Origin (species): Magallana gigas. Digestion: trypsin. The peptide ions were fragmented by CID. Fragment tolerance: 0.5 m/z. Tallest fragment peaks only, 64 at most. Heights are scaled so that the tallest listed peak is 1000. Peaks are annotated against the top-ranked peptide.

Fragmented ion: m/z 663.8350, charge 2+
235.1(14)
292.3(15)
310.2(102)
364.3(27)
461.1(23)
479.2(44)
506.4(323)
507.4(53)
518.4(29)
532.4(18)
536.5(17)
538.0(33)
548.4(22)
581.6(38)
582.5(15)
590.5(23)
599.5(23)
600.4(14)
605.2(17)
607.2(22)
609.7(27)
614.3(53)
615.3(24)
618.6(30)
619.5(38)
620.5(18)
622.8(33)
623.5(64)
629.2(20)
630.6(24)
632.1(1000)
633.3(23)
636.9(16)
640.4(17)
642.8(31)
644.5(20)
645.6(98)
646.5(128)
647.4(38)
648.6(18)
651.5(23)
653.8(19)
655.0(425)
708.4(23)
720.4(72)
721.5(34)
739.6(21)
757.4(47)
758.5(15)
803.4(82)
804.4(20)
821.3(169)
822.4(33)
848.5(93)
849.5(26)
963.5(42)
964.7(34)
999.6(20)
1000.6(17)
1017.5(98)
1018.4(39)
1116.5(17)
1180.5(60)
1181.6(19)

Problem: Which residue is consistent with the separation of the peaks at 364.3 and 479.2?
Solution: Taking the difference yields 114.9, in agreement with aspartate (D), residue mass 115.0.

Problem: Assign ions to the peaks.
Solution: 310.2 is y2 +YK, 506.4 is y4 +PV, 619.5 is y5 +I, 720.4 is y6 +T, 848.5 is y7 +K, 963.5 is y8 +D, 364.3 is b3 +M(ox)SE, 479.2 is b4 +D, 607.2 is b5 +K, 708.4 is b6 +T, 821.3 is b7 +I, 1017.5 is b9 +PV, 1180.5 is b10 +Y, 461.1 is b4-H2O, 803.4 is b7-H2O, 999.6 is b9-H2O, 655.0 is prec-H2O^2, 507.4 is y4 13C, 620.5 is y5 13C, 721.5 is y6 13C, 822.4 is b7 13C, 849.5 is y7 13C, 1018.4 is b9 13C, 1181.6 is b10 13C

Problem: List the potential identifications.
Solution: M(ox)SEDKTIPVYK 99%